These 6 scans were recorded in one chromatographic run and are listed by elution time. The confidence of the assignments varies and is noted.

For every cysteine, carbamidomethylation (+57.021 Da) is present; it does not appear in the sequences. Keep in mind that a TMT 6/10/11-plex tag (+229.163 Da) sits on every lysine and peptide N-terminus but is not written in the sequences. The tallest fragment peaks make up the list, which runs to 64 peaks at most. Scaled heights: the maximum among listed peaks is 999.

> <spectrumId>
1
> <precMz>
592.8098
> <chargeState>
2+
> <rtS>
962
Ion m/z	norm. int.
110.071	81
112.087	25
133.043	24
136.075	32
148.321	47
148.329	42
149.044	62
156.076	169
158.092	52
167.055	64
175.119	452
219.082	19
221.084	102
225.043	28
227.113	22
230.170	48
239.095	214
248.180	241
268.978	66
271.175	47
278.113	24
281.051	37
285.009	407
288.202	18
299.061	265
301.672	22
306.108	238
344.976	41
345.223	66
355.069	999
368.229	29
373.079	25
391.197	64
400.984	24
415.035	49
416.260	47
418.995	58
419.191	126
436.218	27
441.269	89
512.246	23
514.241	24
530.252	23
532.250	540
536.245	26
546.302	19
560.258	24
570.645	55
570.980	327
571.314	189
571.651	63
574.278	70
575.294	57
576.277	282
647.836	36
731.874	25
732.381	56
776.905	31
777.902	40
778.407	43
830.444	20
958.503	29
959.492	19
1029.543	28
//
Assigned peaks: nothing assigned
Putative peptide: unassigned

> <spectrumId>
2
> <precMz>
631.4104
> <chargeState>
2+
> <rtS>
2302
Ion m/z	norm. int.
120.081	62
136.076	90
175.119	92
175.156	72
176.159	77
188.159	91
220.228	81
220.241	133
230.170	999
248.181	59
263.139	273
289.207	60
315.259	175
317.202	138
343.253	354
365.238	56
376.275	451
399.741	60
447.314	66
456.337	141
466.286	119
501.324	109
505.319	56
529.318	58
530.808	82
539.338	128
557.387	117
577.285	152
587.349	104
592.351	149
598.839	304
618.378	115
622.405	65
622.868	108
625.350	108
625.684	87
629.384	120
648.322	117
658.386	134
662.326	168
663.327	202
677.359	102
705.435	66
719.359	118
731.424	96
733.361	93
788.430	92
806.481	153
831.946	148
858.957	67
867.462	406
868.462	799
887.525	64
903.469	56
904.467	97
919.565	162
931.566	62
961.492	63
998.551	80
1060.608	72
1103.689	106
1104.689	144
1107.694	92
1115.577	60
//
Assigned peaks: y1 +K 376.28 | y2 +E 505.32 | y3 +S 592.35 | y4 +I 705.44 | y5 +T 806.48 | y6 +L 919.57 | b1 +I 343.25 | b2 +L 456.34 | b3 +T 557.39 | a1 315.26 | parent-H2O^2+ 622.41 | whole tag 230.17
Putative peptide: ILTISEK - 0.99
Monoisotopic mass: 1260.8059 Da
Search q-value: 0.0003

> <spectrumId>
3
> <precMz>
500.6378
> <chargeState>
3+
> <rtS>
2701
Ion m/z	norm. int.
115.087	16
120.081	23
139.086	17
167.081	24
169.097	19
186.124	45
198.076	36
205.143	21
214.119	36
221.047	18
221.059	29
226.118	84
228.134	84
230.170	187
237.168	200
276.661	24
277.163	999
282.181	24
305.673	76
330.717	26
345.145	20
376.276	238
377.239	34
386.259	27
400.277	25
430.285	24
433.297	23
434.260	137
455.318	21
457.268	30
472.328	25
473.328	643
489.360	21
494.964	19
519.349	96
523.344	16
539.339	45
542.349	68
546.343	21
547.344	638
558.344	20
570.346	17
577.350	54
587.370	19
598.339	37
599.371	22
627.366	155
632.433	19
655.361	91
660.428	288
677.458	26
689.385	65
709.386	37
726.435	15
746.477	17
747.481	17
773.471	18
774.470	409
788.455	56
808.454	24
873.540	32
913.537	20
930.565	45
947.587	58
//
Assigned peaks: y1 +K 376.28 | y2 +P 473.33 | y2^2+ 237.17 | y3 +N[-17.0265] 570.35 | y4 +G 627.37 | y5 +V 726.44 | b1 +F 377.24 | b2 +G 434.26 | b3 +I 547.34 | b4 +I 660.43 | b5 +N 774.47 | b6 +V 873.54 | b7 +G 930.57 | y2-H2O 455.32 | y3-NH3^2+ 277.16 | y4-NH3^2+ 305.67 | b7-NH3 913.54 | a3 519.35 | a4 632.43 | a5 746.48 | parent-NH3^3+ 494.96 | int(NV-CO) 186.12 | int(NV) 214.12 | int(IN) 228.13 | immonium F 120.08 | whole tag 230.17
Putative peptide: FGIINVGN[-17.0265]PK - 0.55

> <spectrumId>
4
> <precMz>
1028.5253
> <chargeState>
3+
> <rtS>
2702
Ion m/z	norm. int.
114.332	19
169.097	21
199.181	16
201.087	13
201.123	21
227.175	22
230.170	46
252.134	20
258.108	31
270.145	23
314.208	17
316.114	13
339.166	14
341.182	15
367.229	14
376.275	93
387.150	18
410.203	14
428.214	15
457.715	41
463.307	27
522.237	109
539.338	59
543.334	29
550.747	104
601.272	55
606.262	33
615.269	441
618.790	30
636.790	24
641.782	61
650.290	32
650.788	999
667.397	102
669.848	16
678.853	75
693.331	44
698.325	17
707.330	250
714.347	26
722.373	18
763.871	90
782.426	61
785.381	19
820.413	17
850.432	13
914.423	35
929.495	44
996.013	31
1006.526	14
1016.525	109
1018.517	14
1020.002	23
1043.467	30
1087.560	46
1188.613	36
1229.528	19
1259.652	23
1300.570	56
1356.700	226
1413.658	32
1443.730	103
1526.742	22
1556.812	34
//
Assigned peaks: y1 +K 376.28 | y2 +Y 539.34 | y3 +Q 667.40 | y4 +D 782.43 | y5 +F 929.50 | y6 +S 1016.53 | y7 +A 1087.56 | y8 +T 1188.61 | y9 +A 1259.65 | y10 +P 1356.70 | y10^2+ 678.85 | y11 +S 1443.73 | y11^2+ 722.37 | y12 +L 1556.81 | b1 +H 367.23 | b4 +M[+15.9949]AE 714.35 | b5 +A 785.38 | b6 +E 914.42 | b6^2+ 457.72 | b7 +E 1043.47 | b7^2+ 522.24 | b8^2+ +G 550.75 | b9 +E 1229.53 | b9^2+ 615.27 | b10 +A 1300.57 | b10^2+ 650.79 | b11 +I 1413.66 | b11^2+ 707.33 | b12 +L 1526.74 | b12^2+ 763.87 | b13^2+ +L 820.41 | y10-H2O^2+ 669.85 | b9-H2O^2+ 606.26 | b10-H2O^2+ 641.78 | b11-H2O^2+ 698.33 | int(PA) 169.10 | int(IL-CO) 199.18 | int(AE) 201.09 | int(LS) 201.12 | int(IL) 227.18 | int(PAT-H2O) 252.13 | int(GEA) 258.11 | int(PAT) 270.15 | int(LLS) 314.21 | int(EEG) 316.11 | int(PATA) 341.18 | int(AEEG) 387.15 | int(PATAS) 428.21 | whole tag 230.17
Putative peptide: HM[+15.9949]AEAEEGEAILLSPATASFDQYK at M+1 - 0.99
Monoisotopic mass: 3081.5371 Da
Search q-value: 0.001

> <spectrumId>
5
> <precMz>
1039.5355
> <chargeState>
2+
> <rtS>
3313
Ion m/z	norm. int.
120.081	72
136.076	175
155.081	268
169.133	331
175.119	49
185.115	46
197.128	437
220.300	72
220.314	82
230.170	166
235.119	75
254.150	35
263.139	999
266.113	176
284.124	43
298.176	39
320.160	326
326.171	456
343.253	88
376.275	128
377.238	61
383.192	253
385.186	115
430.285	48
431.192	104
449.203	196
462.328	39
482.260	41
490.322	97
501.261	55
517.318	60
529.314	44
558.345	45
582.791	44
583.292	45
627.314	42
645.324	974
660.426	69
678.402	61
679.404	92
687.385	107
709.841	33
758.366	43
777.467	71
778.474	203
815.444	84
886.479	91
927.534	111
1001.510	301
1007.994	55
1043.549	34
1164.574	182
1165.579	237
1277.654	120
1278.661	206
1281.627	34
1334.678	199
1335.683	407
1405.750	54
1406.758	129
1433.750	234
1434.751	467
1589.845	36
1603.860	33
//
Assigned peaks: y2 +PF 263.14 | y3 +G 320.16 | y4 +E 449.20 | y6 +PV 645.32 | b1 +L 343.25 | b2 +S 430.29 | b3 +Q 558.35 | b4 +E 687.39 | b5 +Q 815.44 | b6 +A 886.48 | b7 +D 1001.51 | b8 +Y 1164.57 | b9 +I 1277.65 | b10 +G 1334.68 | b11 +V 1433.75 | y4-H2O 431.19 | y6-H2O 627.31 | a11 1405.75 | int(GP) 155.08 | int(VP-CO) 169.13 | int(VP) 197.13 | int(GVP) 254.15 | int(EGP-H2O) 266.11 | int(EGP) 284.12 | int(PVE) 326.17 | int(PVEG) 383.19 | immonium F 120.08 | immonium Y 136.08 | whole tag 230.17 | b8 isotope 1165.58
Putative peptide: LSQEQADYIGVPVEGPF - 0.99
Monoisotopic mass: 2077.0571 Da
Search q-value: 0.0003

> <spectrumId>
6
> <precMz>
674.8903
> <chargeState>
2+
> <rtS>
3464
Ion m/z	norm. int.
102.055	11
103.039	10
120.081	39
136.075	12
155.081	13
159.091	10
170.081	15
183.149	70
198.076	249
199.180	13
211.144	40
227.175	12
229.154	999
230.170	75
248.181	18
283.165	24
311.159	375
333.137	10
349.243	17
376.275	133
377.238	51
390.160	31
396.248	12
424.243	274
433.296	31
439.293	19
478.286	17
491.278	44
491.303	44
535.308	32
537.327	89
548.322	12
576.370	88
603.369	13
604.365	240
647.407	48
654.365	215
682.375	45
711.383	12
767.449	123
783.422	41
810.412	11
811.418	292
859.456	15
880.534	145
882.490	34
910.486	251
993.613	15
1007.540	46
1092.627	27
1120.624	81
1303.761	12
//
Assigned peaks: y2 +PL 229.15 | y4 +PL 439.29 | b1 +F 377.24 | b2 +T 478.29 | b3 +G 535.31 | b4 +F 682.38 | b5 +E 811.42 | b6 +V 910.49 | b7 +P 1007.54 | b8 +L 1120.62 | y2-H2O 211.14 | a1 349.24 | a5 783.42 | a6 882.49 | a8 1092.63 | immonium E 102.06 | immonium F 120.08 | whole tag 230.17
Putative peptide: FTGFEVPLPL - 0.99
Monoisotopic mass: 1347.7641 Da
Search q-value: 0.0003

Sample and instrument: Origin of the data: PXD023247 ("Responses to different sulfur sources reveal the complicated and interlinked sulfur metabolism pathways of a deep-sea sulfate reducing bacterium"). The sample was sourced from Oceanidesulfovibrio marinus. A sulfate-reducing bacterium isolated from deep-sea cold seep sediment was grown in sulfate-reducing medium with different added sulfur sources (sulfate, thiosulfate, sulfite, sulfide) or incubated in situ at a cold seep versus the laboratory, and its proteome was compared by TMT-labelled quantitative proteomics. The runs are high-pH reverse-phase fractions of a pooled TMT-labelled peptide mixture. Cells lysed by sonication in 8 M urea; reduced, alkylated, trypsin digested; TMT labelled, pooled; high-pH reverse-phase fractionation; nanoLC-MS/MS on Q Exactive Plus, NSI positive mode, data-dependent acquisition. Proteolytic enzyme: trypsin. Acquisition: HCD on Q Exactive Plus.